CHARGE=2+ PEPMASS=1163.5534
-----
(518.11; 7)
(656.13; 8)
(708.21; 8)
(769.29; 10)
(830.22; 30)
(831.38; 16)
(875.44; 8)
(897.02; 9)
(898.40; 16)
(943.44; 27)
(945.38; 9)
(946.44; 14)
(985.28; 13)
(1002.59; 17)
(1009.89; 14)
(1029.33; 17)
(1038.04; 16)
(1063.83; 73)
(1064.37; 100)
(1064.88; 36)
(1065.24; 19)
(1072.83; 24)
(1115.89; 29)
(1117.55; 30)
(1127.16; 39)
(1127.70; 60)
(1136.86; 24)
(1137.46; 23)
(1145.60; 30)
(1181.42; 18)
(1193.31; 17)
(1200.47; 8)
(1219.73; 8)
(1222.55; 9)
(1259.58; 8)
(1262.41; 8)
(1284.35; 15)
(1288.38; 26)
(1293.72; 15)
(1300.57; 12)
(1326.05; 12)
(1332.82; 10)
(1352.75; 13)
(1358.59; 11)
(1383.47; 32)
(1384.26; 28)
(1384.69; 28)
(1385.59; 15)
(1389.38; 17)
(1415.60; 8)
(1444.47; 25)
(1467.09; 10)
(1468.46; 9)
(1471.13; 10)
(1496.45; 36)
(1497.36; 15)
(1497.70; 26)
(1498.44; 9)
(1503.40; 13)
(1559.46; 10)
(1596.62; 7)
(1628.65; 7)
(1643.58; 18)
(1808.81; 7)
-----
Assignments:
m/z 830.22: y(7)
m/z 943.44: y(8) +I
m/z 656.13: b(5)
m/z 769.29: b(6) +L
m/z 898.40: b(7) +E
m/z 1284.35: b(10) +EQE
m/z 1383.47: b(11) +V
m/z 1496.45: b(12) +I
m/z 1643.58: b(13) +F
m/z 1137.46: b(9)-H2O
m/z 831.38: y(7) isotope
m/z 1497.36: b(12) isotope
Top candidate: DYITYLEEQEVIFTDLTAY
Certainty: 0.90
PTMs: none
Monoisotopic mass: 2325.0940 Da
Error: -0.8 ppm
Intensity explained: 20%
Backbone bonds with an ion: 7 of 18
Protein match: Putative ATP-dependent RNA helicase ECM32 (ECM32, P32644)
Protein positions: 1103-1121
Taxon: Saccharomyces cerevisiae
Measured neutral mass: 2325.092 Da
Stretches of unproven order: D1-Y5, E8-E10, T14-Y19

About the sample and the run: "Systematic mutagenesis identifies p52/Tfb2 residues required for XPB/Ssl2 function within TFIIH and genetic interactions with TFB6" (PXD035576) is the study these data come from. This sample is of Saccharomyces cerevisiae origin. Experimental condition: material: Rad3-protein A immunoprecipitate (TFIIH) from whole-cell extract; medium: CSM minus leucine; extract: IgG pull-down, TEV elution, trypsin digest. Digested with trypsin. What were the spectra measured on? Orbitrap Eclipse. Fragment m/z values are accurate only to about 0.5.